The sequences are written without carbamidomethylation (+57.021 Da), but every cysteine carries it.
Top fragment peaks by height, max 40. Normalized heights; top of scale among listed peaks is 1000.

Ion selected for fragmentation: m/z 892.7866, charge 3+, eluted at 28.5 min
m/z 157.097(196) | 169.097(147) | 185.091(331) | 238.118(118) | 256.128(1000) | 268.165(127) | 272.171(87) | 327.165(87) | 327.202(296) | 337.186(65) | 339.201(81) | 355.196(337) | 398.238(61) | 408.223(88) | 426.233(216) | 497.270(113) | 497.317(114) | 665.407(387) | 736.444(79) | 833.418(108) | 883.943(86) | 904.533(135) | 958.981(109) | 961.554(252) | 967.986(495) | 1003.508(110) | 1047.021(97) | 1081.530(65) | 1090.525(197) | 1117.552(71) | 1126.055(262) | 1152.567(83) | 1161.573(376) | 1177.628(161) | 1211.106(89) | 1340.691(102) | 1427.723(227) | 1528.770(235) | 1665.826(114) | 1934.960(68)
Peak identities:
- 157.097: a2
- 169.097: int. PA
- 185.091: b2
- 238.118: b3-18
- 256.128: b3
- 268.165: int. PAV
- 272.171: y2
- 327.165: int. SAPA
- 327.202: a4
- 337.186: b4-18
- 339.201: int. PAVA
- 355.196: b4
- 398.238: a5
- 408.223: b5-18
- 426.233: b5
- 497.270: b6
- 497.317: y4
- 665.407: y6
- 736.444: y7
- 833.418: y16(2+)
- 883.943: y17(2+)
- 904.533: y9
- 958.981: y19-18(2+)
- 961.554: y10
- 967.986: y19(2+)
- 1003.508: y20(2+)
- 1047.021: y21(2+)
- 1117.552: y23-17(2+)
- 1126.055: y23(2+)
- 1152.567: y24-18(2+)
- 1161.573: y24(2+)
- 1177.628: y12
- 1211.106: y25(2+)
- 1340.691: y13
- 1427.723: y14
- 1528.770: y15
- 1665.826: y16
- 1934.960: y19
ID: SPAVAASSAPATHTSYSEGPAAPAPKPR
Reliability: 99%
Close rivals: none found
Mods: none | Molecular formula: C116H182N34O39 | Mass error: +2.8 ppm | Intensity explained: 96% | Cleavages seen: 20 of 27 | Protein match: LIM domain-binding protein 3 (LDB3, O75112) | Species: Homo sapiens | Precursor neutral mass: 2675.338 Da

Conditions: The sample was prepared from Homo sapiens. Sample conditions: clinical group: histologically normal; time: fetal; material: heart; extract: basic reversed-phase peptide fractionation; method: basic reversed-phase fractionation, LTQ Orbitrap Elite; fraction: 28. Method used for fragmentation: HCD.